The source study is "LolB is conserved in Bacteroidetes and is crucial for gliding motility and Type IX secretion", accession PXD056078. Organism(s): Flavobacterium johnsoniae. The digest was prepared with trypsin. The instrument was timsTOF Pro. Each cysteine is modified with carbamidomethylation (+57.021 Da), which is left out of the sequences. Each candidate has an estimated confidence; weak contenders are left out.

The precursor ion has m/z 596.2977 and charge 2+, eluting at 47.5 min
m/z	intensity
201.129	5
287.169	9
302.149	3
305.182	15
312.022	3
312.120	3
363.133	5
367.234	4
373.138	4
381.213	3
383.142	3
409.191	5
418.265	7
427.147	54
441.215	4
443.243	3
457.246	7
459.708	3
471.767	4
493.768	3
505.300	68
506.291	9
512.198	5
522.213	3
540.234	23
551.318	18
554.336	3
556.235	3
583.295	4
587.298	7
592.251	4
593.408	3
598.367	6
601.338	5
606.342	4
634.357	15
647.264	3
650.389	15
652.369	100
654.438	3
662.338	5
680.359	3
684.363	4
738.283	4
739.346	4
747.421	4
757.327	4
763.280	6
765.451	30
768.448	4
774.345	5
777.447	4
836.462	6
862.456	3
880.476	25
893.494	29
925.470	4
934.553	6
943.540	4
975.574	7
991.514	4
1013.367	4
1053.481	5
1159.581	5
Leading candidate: [Gln->pyro-Glu]-QAEDLFSLGTK (confident)
Modified residues: cyclisation to pyroglutamate on the N-terminus | Molecular formula: C53H82N12O19 | Monoisotopic mass: 1190.5819 Da | Error: -0.9 ppm | Matched intensity: 59% | Bond coverage: 6 of 10 | Taxon: Flavobacterium johnsoniae | Neutral mass: 1190.581 Da | Residues whose order the peaks leave open: Q1-E3, G9-K11
Ions assigned:
m/z 652.369: y6
m/z 505.300: y5
m/z 427.147: b4
m/z 765.451: y7
m/z 880.476: y8
m/z 540.234: b5
m/z 305.182: y3
m/z 634.357: y6-H2O
m/z 287.169: y3-H2O
m/z 587.298: precursor-H2O^2+
m/z 418.265: y4
m/z 774.345: b7
m/z 991.514: y9-H2O
m/z 312.120: b3
m/z 862.456: y8-H2O
m/z 522.213: b5-H2O